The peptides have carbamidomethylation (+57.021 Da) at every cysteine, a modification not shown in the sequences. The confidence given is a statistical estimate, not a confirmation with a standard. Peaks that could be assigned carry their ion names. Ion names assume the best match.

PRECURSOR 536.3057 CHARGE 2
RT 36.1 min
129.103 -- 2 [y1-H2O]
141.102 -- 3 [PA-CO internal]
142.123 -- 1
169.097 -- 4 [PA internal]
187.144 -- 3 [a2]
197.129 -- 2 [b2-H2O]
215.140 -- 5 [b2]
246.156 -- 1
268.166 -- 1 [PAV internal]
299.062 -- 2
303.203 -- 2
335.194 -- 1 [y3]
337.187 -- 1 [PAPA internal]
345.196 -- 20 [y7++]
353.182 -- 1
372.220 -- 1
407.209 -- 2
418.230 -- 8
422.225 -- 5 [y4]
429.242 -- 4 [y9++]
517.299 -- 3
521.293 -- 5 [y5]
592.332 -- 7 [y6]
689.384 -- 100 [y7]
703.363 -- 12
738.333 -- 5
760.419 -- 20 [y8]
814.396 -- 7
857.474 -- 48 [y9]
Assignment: LTPAPAVSSTK
Assignment confidence: confident
Theoretical neutral mass: 1070.5972 Da | Precursor mass error: -0.3 ppm | Backbone bonds with an ion: 7 of 10 | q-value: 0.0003 | Measured neutral mass: 1070.597 Da

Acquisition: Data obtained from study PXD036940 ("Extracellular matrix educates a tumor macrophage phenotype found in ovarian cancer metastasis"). This one is from Homo sapiens. Sample conditions: clinical group: ovarian cancer metastasis; extract: ECM enrichment, urea solubilization, trypsin digest. Proteins were proteolysed with trypsin. Measurements were performed with Q Exactive as the instrument.